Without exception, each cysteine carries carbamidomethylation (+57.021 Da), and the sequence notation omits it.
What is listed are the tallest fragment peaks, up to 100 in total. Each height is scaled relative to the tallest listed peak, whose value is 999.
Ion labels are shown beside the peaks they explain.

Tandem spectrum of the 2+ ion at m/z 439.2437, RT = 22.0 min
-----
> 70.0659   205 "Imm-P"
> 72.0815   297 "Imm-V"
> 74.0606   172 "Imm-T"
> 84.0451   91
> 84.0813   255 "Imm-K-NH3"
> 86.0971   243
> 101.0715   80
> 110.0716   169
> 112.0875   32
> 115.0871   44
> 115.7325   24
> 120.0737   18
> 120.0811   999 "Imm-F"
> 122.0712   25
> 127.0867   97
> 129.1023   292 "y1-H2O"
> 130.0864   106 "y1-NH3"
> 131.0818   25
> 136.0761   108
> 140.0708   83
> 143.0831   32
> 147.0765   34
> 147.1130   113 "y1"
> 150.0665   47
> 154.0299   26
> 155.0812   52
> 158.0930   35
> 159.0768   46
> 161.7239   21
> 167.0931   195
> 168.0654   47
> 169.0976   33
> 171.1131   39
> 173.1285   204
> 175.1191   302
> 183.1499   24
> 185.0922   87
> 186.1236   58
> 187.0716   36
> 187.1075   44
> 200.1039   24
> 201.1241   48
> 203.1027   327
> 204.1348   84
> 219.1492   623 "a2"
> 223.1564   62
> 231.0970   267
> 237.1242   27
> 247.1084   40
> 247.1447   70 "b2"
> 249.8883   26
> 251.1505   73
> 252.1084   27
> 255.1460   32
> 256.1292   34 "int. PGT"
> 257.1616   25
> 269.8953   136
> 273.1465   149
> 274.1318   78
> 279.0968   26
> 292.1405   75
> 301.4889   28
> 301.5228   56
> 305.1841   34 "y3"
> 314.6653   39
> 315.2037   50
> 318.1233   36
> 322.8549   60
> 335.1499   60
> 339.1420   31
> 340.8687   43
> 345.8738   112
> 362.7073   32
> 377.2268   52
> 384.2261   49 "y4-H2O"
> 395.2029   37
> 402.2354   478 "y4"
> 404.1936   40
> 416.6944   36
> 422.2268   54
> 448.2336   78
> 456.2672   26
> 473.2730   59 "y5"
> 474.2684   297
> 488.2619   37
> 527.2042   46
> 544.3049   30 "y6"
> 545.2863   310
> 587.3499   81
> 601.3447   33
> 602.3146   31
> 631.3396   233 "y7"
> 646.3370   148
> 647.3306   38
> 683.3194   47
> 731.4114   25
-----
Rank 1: FVSAAPGTK (high)
Molecular formula: C40H64N10O12
Calculated mass: 876.4705 Da
Explained intensity: 41%
Bonds covered: 6 of 8
Protein: proline dehydrogenase (OGH68_26090, A0ABY6IC61)
Protein positions: 18-26
Organism: Streptomyces peucetius
Measured neutral mass: 876.473 Da
Residues whose order the peaks leave open: F1-V2, G7-T8

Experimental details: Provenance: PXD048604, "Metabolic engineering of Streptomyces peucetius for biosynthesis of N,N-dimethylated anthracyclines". The biological material was derived from Streptomyces peucetius subsp. caesius. Digestion of the proteins employed trypsin. Data were collected with HCD fragmentation on Q Exactive HF.